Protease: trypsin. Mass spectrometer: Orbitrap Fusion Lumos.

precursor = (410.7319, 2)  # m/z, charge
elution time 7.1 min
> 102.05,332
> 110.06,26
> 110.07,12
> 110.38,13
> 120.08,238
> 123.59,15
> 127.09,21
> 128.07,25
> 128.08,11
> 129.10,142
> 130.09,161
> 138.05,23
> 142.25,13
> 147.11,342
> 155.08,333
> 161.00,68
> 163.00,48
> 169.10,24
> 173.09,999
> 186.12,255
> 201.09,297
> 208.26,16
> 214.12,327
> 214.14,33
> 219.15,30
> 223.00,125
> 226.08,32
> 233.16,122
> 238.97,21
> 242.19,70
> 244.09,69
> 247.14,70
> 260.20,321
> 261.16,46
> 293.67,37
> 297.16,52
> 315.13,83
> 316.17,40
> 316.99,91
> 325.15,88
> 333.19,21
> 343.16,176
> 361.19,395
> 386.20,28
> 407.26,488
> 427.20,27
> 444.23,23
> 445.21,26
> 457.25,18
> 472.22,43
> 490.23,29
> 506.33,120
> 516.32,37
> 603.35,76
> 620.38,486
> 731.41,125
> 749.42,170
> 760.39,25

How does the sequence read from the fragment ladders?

With m/z 410.7319 and charge 2+, the precursor has a neutral mass of 819.449 Da.

y series, read from the C-terminus, beginning at water plus a proton (19.018):
y1 147.11: +128.09 = K
y2 260.20: +113.09 = L/I
y3 407.26: +147.06 = F
y4 506.33: +99.07 = V
y5 620.38: +114.05 = N
y6 749.42: +129.04 = E
Intact peptide (MH+) less the final y ion: 71.04 = A

b series | from N-terminus | start H+ (1.007):
b2 201.09: +200.08 = perhaps A + E (order unknown)
b3 315.13: +114.04 = N

AENVFLK matches; calculated mass 819.449 Da. These steps cannot tell L from I.

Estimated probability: 99%
Assignments:
102.05: immonium E
120.08: immonium F
129.10: y1-H2O
130.09: y1-NH3
147.11: y1
173.09: a2
186.12: int NV-CO
201.09: b2
214.12: int NV
219.15: int VF-CO
226.08: int EN-H2O
233.16: int FL-CO
242.19: y2-H2O
244.09: int EN
247.14: int VF
260.20: y2
261.16: int FL
315.13: b3
325.15: int ENV-H2O
343.16: int ENV
361.19: int NVF
407.26: y3
490.23: int ENVF
506.33: y4
603.35: y5-NH3
620.38: y5
731.41: y6-H2O
749.42: y6